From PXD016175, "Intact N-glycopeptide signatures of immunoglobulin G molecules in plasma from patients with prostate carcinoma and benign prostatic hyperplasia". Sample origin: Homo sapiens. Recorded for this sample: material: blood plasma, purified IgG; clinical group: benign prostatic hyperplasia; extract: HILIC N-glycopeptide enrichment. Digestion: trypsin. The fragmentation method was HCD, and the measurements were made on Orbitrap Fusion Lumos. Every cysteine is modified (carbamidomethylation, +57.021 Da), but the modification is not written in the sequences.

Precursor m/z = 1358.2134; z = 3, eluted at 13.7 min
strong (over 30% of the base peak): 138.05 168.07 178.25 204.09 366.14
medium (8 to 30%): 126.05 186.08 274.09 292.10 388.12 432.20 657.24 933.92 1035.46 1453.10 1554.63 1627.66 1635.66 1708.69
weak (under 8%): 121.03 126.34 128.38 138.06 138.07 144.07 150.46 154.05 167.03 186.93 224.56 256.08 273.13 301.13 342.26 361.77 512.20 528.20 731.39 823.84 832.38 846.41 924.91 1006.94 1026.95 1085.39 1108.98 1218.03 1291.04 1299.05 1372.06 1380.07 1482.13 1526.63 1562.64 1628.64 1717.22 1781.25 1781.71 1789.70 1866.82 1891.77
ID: HYTNSSQDVTVPCR carrying about 2409 Da of N-glycan of unsettled composition, fairly high
Annotated peaks:
y3+: 432.20
y6+: 731.39
y7+: 846.41
b2+: 301.13
a2+: 273.13
oxonium HexNAc fragment: 138.05
oxonium HexNAc fragment: 144.07
oxonium HexNAc-2H2O: 168.07
oxonium HexNAc-H2O: 186.08
oxonium HexNAc: 204.09
oxonium NeuAc-H2O: 274.09
oxonium NeuAc: 292.10
oxonium HexHexNAc: 366.14
oxonium HexHexNAcFuc: 512.20
oxonium Hex2HexNAc: 528.20
oxonium HexHexNAcNeuAc: 657.24
Y0++: 832.38
Y1++: 933.92
Y1+Fuc++: 1006.94
Y2++: 1035.46
Y1+: 1866.82